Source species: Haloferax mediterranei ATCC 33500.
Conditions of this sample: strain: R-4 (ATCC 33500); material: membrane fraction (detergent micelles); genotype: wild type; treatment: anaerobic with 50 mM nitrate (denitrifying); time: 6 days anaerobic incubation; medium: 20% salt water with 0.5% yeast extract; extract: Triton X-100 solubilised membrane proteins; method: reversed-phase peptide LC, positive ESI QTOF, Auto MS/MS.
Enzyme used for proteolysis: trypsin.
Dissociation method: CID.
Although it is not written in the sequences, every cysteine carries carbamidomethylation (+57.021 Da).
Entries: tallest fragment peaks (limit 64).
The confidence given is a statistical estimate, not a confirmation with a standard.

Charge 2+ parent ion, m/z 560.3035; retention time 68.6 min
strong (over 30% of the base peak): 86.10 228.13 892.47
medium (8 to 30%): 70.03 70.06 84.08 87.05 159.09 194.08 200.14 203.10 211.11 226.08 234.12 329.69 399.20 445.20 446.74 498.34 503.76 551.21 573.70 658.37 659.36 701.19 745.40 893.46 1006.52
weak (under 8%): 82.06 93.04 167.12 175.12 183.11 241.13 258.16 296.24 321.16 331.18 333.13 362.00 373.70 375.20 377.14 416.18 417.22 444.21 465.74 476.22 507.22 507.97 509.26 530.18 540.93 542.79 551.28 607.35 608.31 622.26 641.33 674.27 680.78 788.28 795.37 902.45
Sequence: LNFSCPLIR, probability 99%
Calculated monoisotopic mass: 1118.5907 Da
Precursor error: +1.6 ppm
From protein: ABC transporter substrate-binding protein (oppA, I3R5P9)
Protein positions: 534-542
Order taken from the database: P6-I8
Explained peaks:
228.13	b2
86.10	L/I immonium
892.47	y7
745.40	y6
211.11	b2-NH3
329.69	y5^2
498.34	y4
200.14	a2
87.05	N immonium
446.74	y7^2
70.06	P immonium
658.37	y5
1006.52	y8
445.20	b4-NH3
503.76	y8^2
375.20	b3
622.26	b5
175.12	y1